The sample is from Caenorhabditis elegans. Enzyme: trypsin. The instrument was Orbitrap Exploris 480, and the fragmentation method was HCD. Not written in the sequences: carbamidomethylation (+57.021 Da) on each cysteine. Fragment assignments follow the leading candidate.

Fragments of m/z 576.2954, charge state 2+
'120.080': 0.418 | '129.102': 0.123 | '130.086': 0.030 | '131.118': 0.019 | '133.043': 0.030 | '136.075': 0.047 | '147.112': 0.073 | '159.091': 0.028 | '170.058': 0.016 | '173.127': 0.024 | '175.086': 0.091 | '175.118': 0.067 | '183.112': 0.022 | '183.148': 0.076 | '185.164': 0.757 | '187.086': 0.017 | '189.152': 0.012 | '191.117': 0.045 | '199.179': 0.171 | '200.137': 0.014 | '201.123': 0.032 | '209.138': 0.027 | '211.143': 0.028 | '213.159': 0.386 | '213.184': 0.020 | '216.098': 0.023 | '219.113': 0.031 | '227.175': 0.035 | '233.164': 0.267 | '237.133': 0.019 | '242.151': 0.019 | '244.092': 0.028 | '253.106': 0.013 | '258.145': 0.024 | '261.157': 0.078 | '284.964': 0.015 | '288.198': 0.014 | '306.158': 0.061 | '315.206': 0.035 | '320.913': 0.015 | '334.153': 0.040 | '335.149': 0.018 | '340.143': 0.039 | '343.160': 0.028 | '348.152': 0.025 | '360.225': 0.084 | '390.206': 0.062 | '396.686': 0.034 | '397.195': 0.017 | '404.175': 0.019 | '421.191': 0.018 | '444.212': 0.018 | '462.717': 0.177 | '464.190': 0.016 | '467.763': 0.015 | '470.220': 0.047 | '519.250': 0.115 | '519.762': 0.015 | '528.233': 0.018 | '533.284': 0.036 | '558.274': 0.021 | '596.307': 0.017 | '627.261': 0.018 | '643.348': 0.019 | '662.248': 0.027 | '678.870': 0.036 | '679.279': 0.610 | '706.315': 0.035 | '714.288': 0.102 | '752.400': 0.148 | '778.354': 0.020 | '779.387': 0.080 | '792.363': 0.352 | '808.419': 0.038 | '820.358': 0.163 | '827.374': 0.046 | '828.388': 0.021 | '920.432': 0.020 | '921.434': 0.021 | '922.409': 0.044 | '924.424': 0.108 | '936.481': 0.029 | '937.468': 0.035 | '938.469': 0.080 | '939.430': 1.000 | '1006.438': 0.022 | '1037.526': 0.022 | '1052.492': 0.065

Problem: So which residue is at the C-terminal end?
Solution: R (arginine).

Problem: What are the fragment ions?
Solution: 939.430 = y7, 185.164 = a2, 679.279 = y5, 120.080 = imm F, 213.159 = b2, 792.363 = y6, 233.164 = IF-CO internal, 519.250 = y4, 360.225 = b3, 261.157 = IF internal, 175.118 = y1, 390.206 = y3, 470.220 = y7++, 922.409 = y7-NH3, 340.143 = y5++, 396.686 = y6++, 133.043 = imm C(cam), 244.092 = EN internal, 662.248 = y5-NH3, 216.098 = NT internal, 421.191 = FIC internal

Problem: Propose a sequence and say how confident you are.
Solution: {"VIFICENTR": "99%"}

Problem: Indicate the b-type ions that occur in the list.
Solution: b2 and b3.

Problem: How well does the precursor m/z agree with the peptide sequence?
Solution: That is an error of -3.7 ppm, since the calculated m/z is 576.2975.

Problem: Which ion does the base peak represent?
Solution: Assignment for m/z 939.430: y7, i.e. the last 7 residues (FICENTR), charge 1+.